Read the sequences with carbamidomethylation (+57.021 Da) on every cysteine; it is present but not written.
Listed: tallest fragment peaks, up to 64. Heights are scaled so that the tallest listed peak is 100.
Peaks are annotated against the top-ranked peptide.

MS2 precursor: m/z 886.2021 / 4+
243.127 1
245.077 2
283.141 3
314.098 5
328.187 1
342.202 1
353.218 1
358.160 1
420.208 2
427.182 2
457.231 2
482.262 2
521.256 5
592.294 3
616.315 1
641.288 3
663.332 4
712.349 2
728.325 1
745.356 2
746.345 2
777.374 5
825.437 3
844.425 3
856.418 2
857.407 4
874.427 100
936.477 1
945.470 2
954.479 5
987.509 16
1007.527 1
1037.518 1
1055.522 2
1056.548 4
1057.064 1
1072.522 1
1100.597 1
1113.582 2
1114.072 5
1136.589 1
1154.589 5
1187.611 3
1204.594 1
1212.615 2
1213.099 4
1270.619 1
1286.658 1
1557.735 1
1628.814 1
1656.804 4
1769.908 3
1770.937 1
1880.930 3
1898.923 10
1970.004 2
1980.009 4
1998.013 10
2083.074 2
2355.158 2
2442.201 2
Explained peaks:
| m/z | ion |
|---|---|
| 420.208 | y4 |
| 521.256 | y5 +T |
| 592.294 | y6 +A |
| 663.332 | y7 +A |
| 777.374 | y8 +N |
| 874.427 | y9 +P |
| 987.509 | y10 +I |
| 1100.597 | y11 +L |
| 353.218 | b3 +[Gln->pyro-Glu]-QKI |
| 482.262 | b4 +E |
| 712.349 | b6 +TE |
| 825.437 | b7 +L |
| 954.479 | b8 +E |
| 1055.522 | b9 +T |
| 1154.589 | b10 +V |
| 1557.735 | b13 +CKD |
| 1656.804 | b14 +V |
| 1769.908 | b15 +L |
| 1898.923 | b16 +E |
| 1998.013 | b17 +V |
| 2355.158 | b20 +LDE |
| 2442.201 | b21 +S |
| 856.418 | y9-H2O |
| 857.407 | y9-NH3 |
| 936.477 | b8-H2O |
| 1037.518 | b9-H2O |
| 1136.589 | b10-H2O |
| 1880.930 | b16-H2O |
| 1980.009 | b17-H2O |
| 1213.099 | b21-NH3(2+) |
| 1628.814 | a14 |
| 1970.004 | a17 |
| 245.077 | int(DE) |
| 283.141 | int(PNA) |
| 328.187 | int(DVL) |
| 342.202 | int(VLE) |
| 358.160 | int(LDE) |
| 457.231 | int(DVLE) |
Suggested sequence: [Gln->pyro-Glu]-QKIETELETVCKDVLEVLDESLIPNAATGESK (confidence 99%)
Modified residues: cyclisation to pyroglutamate on the N-terminus | Elemental formula: C152H253N37O57S | Monoisotopic mass: 3540.7757 Da | Error: +1.0 ppm | Bonds covered: 21 of 31 | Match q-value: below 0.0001 | Protein: 14-3-3 domain-containing protein (SMACR_04577, A0A8S9A2I6) | Position in protein: 67-98 | Taxon: Sordaria macrospora

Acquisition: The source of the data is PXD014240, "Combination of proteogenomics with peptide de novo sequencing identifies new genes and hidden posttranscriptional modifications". Species of origin: Sordaria macrospora. Sample conditions: strain: R19027 (wild type); genotype: wild type; genome: PRJNA391581; material: mycelium; time: 7 days; medium: BMM liquid medium; method: trypsin digestion, pH 8. Proteins were subjected to digestion with trypsin.